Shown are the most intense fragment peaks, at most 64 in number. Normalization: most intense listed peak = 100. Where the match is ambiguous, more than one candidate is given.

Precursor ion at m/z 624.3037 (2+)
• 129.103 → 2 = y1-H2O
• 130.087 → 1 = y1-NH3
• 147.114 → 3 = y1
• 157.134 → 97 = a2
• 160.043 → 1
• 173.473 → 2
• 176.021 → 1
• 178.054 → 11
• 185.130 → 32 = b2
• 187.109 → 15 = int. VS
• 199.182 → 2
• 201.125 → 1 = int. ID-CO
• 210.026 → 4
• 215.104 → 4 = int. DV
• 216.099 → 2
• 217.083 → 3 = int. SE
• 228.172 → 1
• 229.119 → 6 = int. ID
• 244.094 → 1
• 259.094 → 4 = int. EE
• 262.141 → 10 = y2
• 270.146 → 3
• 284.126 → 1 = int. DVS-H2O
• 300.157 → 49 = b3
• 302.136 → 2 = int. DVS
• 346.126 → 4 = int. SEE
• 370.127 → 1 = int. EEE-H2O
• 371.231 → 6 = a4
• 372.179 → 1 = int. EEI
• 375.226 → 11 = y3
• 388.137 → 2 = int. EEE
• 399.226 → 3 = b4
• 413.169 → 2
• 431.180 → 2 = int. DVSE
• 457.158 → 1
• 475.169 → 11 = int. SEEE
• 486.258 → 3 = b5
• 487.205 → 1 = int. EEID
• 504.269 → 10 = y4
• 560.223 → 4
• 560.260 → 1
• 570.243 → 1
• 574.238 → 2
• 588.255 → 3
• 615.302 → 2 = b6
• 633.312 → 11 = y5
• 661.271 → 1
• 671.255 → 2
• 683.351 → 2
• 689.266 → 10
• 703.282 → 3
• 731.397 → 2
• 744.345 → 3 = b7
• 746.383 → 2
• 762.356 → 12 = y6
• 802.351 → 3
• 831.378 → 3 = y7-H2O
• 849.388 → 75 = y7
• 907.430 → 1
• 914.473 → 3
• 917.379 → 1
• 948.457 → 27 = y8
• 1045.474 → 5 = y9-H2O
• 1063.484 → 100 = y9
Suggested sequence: AIDVSEEEIDK [99%]
Modified residues: none | Formula: C52H86N12O23 | Calculated monoisotopic mass: 1246.5929 Da | Precursor mass error: -0.0 ppm | Cleavages seen: 9 of 10 | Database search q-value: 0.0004 | From protein: Trigger factor (tig, Q1PW16) | Residues: 133-143 | Order not shown by the fragments: A1-I2

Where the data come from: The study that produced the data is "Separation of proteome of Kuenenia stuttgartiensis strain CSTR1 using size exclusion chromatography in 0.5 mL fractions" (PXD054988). Origin (species): Candidatus Kuenenia stuttgartensis. Recorded for this sample: run type: fraction series; strain: CSTR1; material: cell extract; extract: size exclusion fraction F18 (0.5 mL); fraction: F18. Protein digestion was performed with trypsin. The spectra come from Orbitrap Fusion, and fragmentation was by HCD.